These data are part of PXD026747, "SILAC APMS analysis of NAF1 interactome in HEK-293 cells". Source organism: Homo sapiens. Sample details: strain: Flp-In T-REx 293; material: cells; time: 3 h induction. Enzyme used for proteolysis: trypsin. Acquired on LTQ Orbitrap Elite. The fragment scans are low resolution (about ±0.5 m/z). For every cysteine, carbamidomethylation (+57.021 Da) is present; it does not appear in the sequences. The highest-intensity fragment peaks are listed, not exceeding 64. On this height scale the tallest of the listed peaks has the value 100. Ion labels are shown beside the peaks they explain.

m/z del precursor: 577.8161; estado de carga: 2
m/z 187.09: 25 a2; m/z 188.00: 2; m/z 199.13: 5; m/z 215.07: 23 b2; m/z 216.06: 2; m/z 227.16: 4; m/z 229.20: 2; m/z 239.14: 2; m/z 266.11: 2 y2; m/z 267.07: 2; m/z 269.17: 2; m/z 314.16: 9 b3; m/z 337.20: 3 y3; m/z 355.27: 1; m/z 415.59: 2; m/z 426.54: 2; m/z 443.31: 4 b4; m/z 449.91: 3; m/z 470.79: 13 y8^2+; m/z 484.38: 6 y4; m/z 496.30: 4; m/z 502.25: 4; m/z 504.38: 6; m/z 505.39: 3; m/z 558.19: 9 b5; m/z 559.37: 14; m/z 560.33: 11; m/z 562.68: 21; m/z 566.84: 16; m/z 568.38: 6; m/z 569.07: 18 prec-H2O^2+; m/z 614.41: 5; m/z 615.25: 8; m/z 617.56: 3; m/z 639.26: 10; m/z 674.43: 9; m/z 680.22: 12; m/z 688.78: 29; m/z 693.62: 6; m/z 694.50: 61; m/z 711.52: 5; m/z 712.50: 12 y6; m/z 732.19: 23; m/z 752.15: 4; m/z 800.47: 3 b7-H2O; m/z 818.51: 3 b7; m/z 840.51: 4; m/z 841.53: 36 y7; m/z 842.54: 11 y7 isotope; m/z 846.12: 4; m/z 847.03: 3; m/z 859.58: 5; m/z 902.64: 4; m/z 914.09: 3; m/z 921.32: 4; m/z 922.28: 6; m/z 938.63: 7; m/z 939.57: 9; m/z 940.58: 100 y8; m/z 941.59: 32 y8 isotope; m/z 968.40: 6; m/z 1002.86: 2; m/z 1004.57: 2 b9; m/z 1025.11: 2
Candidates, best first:
  TLVEDLFADK[Label:2H(4)] (99%)
Elemental formula: C52H79[2H]4N11O18; Calculated mass: 1153.6169 Da; Matched intensity: 47%; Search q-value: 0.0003; From protein: U5 small nuclear ribonucleoprotein 200 kDa helicase (SNRNP200, O75643); Location: 795-804; Observed mass: 1153.618 Da